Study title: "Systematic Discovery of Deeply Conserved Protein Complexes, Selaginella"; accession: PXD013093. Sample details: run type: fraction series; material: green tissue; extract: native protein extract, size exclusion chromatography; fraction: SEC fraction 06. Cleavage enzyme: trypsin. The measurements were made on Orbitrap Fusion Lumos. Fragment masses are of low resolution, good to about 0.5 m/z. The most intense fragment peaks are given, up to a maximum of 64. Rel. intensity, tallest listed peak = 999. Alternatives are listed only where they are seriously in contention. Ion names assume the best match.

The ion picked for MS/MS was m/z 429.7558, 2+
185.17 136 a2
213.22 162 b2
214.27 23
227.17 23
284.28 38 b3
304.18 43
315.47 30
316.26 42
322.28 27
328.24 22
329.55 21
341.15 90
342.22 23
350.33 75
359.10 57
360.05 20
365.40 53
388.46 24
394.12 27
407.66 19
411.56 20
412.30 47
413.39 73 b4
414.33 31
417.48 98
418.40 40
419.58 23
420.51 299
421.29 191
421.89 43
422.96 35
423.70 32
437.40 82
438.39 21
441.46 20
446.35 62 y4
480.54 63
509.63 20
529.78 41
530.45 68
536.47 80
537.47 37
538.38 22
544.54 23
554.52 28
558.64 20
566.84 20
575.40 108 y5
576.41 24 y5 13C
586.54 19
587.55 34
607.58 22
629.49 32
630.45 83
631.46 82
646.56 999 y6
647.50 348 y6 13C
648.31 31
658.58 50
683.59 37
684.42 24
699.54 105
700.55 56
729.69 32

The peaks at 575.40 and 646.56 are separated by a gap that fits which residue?
The distance between the peaks is 71.16, which fits the residue mass of alanine (A), 71.04.

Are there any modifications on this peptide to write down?
No, there is none to report.

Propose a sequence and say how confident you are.
LVAESLAR (confidence 95%)

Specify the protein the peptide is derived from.
Nicalin (SELMODRAFT_102752, D8RVM0), residues 411 to 418 (shared; other genes: 1).

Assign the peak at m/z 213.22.
The identity of the m/z 213.22 peak is b2: the first 2 residues (LV), charge 1+.